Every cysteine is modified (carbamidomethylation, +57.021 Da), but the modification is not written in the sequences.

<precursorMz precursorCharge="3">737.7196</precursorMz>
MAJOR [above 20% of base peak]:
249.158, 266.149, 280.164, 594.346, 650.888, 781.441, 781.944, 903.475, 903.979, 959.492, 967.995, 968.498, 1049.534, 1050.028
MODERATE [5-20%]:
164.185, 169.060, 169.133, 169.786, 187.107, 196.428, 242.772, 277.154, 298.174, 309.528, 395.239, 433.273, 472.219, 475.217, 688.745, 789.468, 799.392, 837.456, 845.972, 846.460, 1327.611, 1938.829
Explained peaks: y6 at 789.47 | y6^2 at 395.24 | y10^2 at 594.35 | y11^2 +L at 650.89 | y13^2 +NF at 781.44 | y14^2 +E at 845.97 | y15^2 +D at 903.48 | y16^2 +E at 968.00 | y17^2 +Y at 1049.53 | b2 +IY at 277.15 | b16^2 at 968.50 | y14-NH3^2 at 837.46 | b16-H2O^2 at 959.49 | a2 at 249.16 | y13^2 isotope at 781.94 | y15^2 isotope at 903.98 | y17^2 isotope at 1050.03
Proposed peptide: IYEDENFLGILDIRPFTR
Est. probability: 99%
Modifications: none | Elemental formula: C102H155N25O30 | Theoretical neutral mass: 2210.1372 Da | Error: -0.1 ppm | Share of listed intensity explained: 64% | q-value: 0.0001 | Protein match: Histidine triad (HIT) protein (MSMEI_4900, I7GEJ9) | Organism: Mycolicibacterium smegmatis | Order taken from the database: N6-F7, G9-D12, I13-F16, T17-R18

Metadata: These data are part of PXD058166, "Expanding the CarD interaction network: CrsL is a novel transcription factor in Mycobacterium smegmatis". This sample is of Mycolicibacterium smegmatis origin. Experimental condition: material: cells; genotype: ApeB-FLAG; treatment: anhydrotetracycline induction; dose: 10 ng/mL anhydrotetracycline; time: stationary phase (24 h); medium: Middlebrook 7H9 with 0.2% glycerol and 0.05% Tween 80; extract: anti-FLAG immunoprecipitation eluate. The enzyme used for digestion was trypsin. The mass spectrometer used was Orbitrap Fusion Lumos, with HCD as the fragmentation method.